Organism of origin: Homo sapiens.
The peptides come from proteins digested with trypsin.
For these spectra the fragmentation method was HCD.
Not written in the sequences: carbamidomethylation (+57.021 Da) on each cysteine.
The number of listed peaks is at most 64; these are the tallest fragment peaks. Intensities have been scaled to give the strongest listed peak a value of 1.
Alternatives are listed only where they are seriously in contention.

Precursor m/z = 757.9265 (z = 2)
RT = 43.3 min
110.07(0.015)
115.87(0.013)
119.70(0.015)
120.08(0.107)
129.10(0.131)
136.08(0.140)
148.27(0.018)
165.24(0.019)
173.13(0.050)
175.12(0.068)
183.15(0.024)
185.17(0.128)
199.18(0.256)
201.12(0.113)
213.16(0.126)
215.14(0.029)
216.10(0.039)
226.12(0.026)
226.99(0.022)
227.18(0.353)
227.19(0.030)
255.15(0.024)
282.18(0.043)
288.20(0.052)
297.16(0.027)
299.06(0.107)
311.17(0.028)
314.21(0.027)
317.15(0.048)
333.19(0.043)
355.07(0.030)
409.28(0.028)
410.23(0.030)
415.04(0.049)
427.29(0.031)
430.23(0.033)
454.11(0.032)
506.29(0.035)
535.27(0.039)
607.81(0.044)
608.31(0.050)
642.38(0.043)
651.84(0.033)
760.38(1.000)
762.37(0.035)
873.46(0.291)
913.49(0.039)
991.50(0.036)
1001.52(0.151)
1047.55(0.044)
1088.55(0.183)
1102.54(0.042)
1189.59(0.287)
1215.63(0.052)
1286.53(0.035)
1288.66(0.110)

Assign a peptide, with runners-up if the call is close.
1. LLVTSQLPQAMGTR (90%)

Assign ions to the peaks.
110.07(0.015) ?
115.87(0.013) ?
119.70(0.015) ?
120.08(0.107) ?
129.10(0.131) ?
136.08(0.140) ?
148.27(0.018) ?
165.24(0.019) ?
173.13(0.050) int. VT-CO
175.12(0.068) y1
183.15(0.024) ?
185.17(0.128) int. LV-CO
199.18(0.256) a2
201.12(0.113) int. VT
213.16(0.126) int. LV
215.14(0.029) ?
216.10(0.039) int. SQ
226.12(0.026) int. PQ
226.99(0.022) ?
227.18(0.353) b2
227.19(0.030) ?
255.15(0.024) ?
282.18(0.043) ?
288.20(0.052) ?
297.16(0.027) int. PQA
299.06(0.107) ?
311.17(0.028) ?
314.21(0.027) int. LVT
317.15(0.048) int. TSQ
333.19(0.043) y3
355.07(0.030) ?
409.28(0.028) b4-H2O
410.23(0.030) ?
415.04(0.049) ?
427.29(0.031) b4
430.23(0.033) int. TSQL
454.11(0.032) ?
506.29(0.035) ?
535.27(0.039) y5
607.81(0.044) ?
608.31(0.050) ?
642.38(0.043) b6
651.84(0.033) ?
760.38(1.000) y7
762.37(0.035) ?
873.46(0.291) y8
913.49(0.039) ?
991.50(0.036) ?
1001.52(0.151) y9
1047.55(0.044) ?
1088.55(0.183) y10
1102.54(0.042) ?
1189.59(0.287) y11
1215.63(0.052) ?
1286.53(0.035) ?
1288.66(0.110) y12